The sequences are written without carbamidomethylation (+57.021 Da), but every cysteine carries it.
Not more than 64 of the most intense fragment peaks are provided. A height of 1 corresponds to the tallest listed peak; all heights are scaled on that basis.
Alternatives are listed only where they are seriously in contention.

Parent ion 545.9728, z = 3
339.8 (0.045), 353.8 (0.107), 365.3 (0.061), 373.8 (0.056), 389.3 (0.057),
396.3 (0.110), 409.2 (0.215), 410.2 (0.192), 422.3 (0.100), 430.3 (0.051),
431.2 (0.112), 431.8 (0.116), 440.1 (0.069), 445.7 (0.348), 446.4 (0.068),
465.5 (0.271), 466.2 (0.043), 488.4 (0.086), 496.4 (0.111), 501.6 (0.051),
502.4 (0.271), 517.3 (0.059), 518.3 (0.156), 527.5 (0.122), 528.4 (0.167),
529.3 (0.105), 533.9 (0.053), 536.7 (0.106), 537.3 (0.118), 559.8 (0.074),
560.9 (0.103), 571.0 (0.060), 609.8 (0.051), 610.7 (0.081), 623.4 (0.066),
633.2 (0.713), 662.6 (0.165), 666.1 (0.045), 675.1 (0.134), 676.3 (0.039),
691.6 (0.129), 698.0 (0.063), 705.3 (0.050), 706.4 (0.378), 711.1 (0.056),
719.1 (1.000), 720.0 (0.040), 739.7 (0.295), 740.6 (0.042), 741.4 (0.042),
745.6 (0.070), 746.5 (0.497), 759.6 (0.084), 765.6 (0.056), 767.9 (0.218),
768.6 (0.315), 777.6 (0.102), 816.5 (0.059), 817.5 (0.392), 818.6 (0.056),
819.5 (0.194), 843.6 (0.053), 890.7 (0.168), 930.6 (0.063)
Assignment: MK[+8.0142]DLPIIALDFESK[+8.0142]
P(correct): 99%
Formula: C62[13C]12H122N12[15N]4O22S; Theoretical neutral mass: 1634.8924 Da; Share of listed intensity explained: 41%; Backbone bonds with an ion: 6 of 13; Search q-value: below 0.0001; Protein match: Orotidine 5'-phosphate decarboxylase (pyrF, A6QGA5); Residues: 1-14; Residues whose order the peaks leave open: M1-L4, P5-I6, L9-D10, F11-E12, S13-K14
What each peak is: 518.3 is y4, 746.5 is y6 +LD, 817.5 is y7 +A, 409.2 is y7++, 930.6 is y8 +I, 571.0 is y10++ +PI, 496.4 is b4, 706.4 is b6 +PI, 353.8 is b6++, 819.5 is b7 +I, 890.7 is b8 +A, 445.7 is b8++, 698.0 is b12++, 365.3 is b3-H2O, 502.4 is b9++ or y13+++, 633.2 is y5 or b11++, 818.6 is y7 isotope

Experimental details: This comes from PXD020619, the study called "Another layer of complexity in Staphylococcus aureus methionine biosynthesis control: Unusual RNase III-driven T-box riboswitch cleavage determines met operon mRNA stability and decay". Taxonomy: Staphylococcus aureus subsp. aureus str. Newman. Cleaved with trypsin. Ion dissociation was performed by CID. Fragment m/z values are accurate only to about 0.5.